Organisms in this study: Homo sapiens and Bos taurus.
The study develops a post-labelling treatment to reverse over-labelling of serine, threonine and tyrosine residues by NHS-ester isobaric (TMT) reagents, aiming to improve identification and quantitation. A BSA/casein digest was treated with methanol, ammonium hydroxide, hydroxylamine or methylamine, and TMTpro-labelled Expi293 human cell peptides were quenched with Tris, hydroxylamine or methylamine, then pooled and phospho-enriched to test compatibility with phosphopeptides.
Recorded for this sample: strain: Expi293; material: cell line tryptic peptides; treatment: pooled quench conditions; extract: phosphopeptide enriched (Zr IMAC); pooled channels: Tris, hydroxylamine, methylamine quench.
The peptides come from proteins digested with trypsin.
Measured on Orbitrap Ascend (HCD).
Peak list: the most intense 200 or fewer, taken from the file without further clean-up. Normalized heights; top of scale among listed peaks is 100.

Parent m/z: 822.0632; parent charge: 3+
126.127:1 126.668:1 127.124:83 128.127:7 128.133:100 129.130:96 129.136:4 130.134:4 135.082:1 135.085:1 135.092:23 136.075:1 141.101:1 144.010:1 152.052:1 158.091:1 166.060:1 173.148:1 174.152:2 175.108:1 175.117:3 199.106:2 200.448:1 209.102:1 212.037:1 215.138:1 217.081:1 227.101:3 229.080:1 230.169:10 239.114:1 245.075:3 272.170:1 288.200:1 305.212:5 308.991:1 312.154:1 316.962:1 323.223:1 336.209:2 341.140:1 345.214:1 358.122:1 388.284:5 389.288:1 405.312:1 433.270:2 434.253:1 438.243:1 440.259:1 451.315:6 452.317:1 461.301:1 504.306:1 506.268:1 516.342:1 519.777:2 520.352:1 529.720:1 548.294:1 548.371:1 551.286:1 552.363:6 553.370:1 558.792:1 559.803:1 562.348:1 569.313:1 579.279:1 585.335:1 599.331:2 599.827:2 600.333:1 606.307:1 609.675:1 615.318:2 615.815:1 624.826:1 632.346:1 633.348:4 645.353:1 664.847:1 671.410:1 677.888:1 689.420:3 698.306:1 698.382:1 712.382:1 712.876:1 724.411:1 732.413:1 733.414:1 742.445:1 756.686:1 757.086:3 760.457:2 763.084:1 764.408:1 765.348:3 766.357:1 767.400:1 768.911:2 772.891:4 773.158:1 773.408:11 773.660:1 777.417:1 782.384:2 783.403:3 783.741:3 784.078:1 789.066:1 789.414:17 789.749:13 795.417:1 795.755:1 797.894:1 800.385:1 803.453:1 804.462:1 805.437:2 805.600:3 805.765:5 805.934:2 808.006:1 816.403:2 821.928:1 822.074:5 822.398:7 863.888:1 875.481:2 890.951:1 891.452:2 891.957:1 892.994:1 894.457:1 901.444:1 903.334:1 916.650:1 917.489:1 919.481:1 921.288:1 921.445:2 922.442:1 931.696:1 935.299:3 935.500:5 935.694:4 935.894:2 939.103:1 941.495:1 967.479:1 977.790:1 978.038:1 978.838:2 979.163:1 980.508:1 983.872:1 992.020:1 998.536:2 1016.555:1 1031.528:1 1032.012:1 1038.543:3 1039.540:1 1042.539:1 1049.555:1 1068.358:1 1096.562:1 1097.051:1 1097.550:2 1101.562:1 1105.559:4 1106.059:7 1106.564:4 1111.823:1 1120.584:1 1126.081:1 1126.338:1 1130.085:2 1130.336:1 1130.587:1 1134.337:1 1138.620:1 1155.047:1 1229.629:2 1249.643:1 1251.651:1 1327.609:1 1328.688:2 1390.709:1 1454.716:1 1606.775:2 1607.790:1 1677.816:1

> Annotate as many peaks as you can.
[(451.315, "y1"), (552.363, "y2"), (689.420, "y3"), (345.214, "y3(2+)"), (760.457, "y4"), (875.481, "y5"), (438.243, "y5(2+)"), (1038.543, "y6"), (519.777, "y6(2+)"), (569.313, "y7(2+)"), (229.080, "b2"), (358.122, "b3"), (1327.609, "b8"), (671.410, "y3-18"), (336.209, "y3-18(2+)"), (742.445, "y4-18"), (1120.584, "y7-17"), (624.826, "y8-17(2+)"), (1101.562, "b7-98"), (551.286, "b7-98(2+)"), (1229.629, "b8-98"), (615.318, "b8-98(2+)"), (1328.688, "b9-98"), (664.847, "b9-98(2+)"), (1606.775, "b11-98"), (1677.816, "b12-98"), (789.414, "precursor-98(3+)"), (816.403, "precursor-17(3+)"), (822.074, "precursor(3+)"), (136.075, "Imm-Y"), (305.212, "intact tag"), (126.127, "reporter ion"), (127.124, "reporter ion"), (128.127, "reporter ion"), (128.133, "reporter ion"), (129.130, "reporter ion"), (129.136, "reporter ion"), (130.134, "reporter ion"), (452.317, "y1 13C"), (553.370, "y2 13C"), (615.815, "b8-98(2+) 13C"), (789.749, "precursor-98(3+) 13C"), (1039.540, "y6 13C"), (1607.790, "b11-98 13C")]

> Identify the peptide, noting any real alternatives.
(ac)-ADELS(ph)EK(tmtpro)QVYDAHTK(tmtpro)
Assignment confidence: 0.90

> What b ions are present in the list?
b2, b3 and b8.

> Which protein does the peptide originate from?
Caveolin-1 (CAV1, Q03135, Homo sapiens), residues 33 to 47.

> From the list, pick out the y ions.
y1, y2, y3, y4, y5, y6 and y7.